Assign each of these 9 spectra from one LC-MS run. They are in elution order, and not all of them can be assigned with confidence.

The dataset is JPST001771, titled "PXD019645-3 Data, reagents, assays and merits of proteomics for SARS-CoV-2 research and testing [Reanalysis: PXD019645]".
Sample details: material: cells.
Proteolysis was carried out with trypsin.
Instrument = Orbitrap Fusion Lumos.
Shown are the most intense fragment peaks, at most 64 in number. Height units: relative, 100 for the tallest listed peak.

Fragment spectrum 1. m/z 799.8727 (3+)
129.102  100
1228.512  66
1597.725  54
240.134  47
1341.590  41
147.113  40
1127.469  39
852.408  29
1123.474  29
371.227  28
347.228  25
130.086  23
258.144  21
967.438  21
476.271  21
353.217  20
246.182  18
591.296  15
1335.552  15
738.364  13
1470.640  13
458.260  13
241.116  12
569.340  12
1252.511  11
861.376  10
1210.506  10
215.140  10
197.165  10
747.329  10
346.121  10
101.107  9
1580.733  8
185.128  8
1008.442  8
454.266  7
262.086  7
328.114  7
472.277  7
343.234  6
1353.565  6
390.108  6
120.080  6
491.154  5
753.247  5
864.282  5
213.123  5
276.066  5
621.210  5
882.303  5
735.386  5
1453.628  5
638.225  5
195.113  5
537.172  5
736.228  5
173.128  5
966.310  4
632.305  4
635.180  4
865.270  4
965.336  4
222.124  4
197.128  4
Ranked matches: no confident match
Precursor neutral mass: 2396.596 Da

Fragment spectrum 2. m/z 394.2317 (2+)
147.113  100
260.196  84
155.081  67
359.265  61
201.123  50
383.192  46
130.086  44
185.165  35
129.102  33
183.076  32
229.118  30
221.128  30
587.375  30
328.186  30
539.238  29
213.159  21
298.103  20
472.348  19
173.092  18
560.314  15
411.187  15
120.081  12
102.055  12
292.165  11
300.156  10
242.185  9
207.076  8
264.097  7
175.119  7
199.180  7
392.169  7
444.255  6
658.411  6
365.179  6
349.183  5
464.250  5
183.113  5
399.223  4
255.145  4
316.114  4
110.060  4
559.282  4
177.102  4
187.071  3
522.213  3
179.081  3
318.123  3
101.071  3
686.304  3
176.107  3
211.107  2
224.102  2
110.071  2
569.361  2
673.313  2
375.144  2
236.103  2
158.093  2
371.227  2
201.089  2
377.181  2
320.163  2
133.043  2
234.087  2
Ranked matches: {"EADIVIK": "95%"}
Matched intensity: 67%; Backbone bonds with an ion: 6 of 6; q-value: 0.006; Precursor neutral mass: 786.449 Da; Order not fixed by the main ion series: none
Ion assignments: 102.06: a_1; 129.10: y_1-H2O; 130.09: y_1-NH3; 147.11: y_1; 173.09: a_2; 183.08: b_2-H2O; 185.17: internal-IV-CO; 187.07: internal-AD; 201.09: b_2; 201.12: internal-DI-CO; 213.16: internal-IV; 229.12: internal-DI; 242.19: y_2-H2O; 260.20: y_2; 298.10: b_3-H2O; 300.16: internal-ADI; 316.11: b_3; 328.19: internal-DIV; 359.27: y_3; 399.22: internal-ADIV; 411.19: b_4-H2O; 472.35: y_4; 569.36: y_5-H2O; 587.38: y_5; 658.41: y_6

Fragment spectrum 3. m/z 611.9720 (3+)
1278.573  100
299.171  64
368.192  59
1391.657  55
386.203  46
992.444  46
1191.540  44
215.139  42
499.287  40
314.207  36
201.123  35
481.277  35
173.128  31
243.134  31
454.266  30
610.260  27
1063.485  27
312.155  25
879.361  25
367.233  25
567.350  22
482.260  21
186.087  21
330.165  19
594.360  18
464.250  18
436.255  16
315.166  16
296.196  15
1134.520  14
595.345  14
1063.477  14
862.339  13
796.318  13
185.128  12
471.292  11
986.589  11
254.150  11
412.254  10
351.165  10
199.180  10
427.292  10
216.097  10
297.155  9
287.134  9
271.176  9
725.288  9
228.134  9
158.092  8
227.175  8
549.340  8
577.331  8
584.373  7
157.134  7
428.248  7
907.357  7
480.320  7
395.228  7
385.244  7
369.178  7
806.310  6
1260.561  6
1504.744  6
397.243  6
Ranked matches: none found
Precursor neutral mass: 1832.894 Da

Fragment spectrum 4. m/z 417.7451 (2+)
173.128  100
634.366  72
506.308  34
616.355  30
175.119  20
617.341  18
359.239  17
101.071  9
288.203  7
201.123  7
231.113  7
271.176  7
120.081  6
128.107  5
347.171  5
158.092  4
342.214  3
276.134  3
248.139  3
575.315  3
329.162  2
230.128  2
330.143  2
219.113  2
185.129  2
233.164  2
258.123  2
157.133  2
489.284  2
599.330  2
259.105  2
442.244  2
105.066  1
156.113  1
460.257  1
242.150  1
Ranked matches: {"SIQFALR": "90%"}
Matched intensity: 84%; Backbone bonds with an ion: 5 of 6; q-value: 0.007; Precursor neutral mass: 833.476 Da; Order not fixed by the main ion series: S1-I2
Ion assignments: 101.07: immonium Q; 120.08: immonium F; 157.13: internal-AL-CO; 158.09: y_1-NH3; 173.13: a_2; 175.12: y_1; 185.13: internal-AL; 201.12: b_2; 219.11: internal-FA; 242.15: internal-IQ; 248.14: internal-QF-CO; 271.18: y_2-NH3; 276.13: internal-QF; 288.20: y_2; 342.21: y_3-NH3; 347.17: internal-QFA; 359.24: y_3; 460.26: internal-IQFA; 489.28: y_4-NH3; 506.31: y_4; 617.34: y_5-NH3; 634.37: y_5

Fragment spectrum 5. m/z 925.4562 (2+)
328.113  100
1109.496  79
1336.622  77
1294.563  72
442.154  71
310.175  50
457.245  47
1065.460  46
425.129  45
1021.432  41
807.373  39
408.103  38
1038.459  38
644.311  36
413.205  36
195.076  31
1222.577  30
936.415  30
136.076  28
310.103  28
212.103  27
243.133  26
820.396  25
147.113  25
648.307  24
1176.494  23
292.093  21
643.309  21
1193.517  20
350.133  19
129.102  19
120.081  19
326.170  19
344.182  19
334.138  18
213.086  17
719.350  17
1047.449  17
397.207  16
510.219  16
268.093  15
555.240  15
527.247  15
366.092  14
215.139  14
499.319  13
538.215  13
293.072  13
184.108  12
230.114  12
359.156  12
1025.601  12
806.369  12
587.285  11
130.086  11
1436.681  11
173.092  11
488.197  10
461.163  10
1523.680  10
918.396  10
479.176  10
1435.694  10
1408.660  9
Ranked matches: no reliable match
Precursor neutral mass: 1848.898 Da

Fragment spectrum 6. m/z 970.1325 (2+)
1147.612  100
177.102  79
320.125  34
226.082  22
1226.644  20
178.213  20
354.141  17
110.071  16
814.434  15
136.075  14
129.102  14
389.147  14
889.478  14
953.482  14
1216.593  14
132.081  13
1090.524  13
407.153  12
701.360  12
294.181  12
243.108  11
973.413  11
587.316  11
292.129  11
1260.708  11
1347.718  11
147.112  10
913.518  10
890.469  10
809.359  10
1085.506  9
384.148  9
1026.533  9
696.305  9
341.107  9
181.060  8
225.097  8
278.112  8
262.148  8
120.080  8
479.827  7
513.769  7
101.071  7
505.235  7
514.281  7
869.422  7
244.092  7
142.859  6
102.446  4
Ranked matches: no peptide assigned
Precursor neutral mass: 1938.250 Da

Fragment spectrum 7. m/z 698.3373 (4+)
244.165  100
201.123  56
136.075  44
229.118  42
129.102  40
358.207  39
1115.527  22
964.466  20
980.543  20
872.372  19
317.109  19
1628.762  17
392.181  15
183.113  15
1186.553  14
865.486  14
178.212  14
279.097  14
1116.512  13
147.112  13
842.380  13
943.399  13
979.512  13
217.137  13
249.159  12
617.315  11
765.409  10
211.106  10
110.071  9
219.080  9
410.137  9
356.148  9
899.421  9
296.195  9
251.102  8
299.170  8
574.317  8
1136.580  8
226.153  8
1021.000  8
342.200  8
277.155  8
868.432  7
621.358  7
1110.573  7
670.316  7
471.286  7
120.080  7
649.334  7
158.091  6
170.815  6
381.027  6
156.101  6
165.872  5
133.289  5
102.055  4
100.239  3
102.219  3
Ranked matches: unassigned
Precursor neutral mass: 2789.320 Da

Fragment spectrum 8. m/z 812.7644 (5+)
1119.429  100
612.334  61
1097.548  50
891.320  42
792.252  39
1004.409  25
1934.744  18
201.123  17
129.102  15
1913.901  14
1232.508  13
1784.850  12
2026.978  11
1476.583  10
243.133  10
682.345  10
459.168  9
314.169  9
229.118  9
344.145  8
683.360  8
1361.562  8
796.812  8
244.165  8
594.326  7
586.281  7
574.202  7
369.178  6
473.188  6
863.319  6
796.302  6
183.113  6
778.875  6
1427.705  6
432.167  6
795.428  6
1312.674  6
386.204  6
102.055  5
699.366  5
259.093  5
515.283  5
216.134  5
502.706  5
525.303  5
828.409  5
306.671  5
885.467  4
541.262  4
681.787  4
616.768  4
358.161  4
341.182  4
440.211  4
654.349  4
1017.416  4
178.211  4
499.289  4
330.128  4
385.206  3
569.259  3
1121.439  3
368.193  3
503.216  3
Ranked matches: no confident match
Precursor neutral mass: 4058.786 Da

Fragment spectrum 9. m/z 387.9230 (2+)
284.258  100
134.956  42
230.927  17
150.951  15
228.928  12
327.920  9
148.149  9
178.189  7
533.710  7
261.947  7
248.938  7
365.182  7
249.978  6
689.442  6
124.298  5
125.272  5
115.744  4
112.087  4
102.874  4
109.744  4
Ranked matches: no reliable match
Precursor neutral mass: 773.831 Da